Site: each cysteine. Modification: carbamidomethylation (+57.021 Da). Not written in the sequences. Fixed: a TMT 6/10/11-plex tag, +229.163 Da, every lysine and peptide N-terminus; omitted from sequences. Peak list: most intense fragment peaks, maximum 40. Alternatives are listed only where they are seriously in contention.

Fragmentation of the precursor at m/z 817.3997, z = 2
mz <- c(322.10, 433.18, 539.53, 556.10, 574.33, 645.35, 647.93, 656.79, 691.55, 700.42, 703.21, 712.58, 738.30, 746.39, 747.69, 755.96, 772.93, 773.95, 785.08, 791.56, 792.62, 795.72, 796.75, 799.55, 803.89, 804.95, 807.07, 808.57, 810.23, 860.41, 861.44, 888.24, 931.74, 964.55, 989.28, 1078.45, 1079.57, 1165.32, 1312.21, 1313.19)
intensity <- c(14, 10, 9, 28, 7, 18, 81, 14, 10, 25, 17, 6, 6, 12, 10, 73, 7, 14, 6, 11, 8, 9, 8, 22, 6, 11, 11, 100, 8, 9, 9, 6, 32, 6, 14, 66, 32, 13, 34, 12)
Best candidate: SQSLTNAFSFSES
Estimated probability: 99%
Monoisotopic mass: 1632.7834 Da
Precursor mass error: +0.9 ppm
Observed mass: 1632.785 Da
Termini: one end was not made by the enzyme
Assignments:
mz,ion
322.10,y3
556.10,y5
703.21,y6
888.24,y8
989.28,y9
645.35,b4
746.39,b5
860.41,b6
1078.45,b8
1165.32,b9
808.57,p-H2O++
1079.57,b8 isotope

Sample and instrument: Organisms in this study: Homo sapiens and Mus musculus. The sample: material: hippocampus; tmt channels: Ubqln2 knockout and wild type littermates mixed; method: TMT10-plex SPS-MS3, Orbitrap Fusion; fraction: 8. Proteins were subjected to digestion with trypsin. Peptides were fragmented with CID. Fragment tolerance: 0.5 m/z.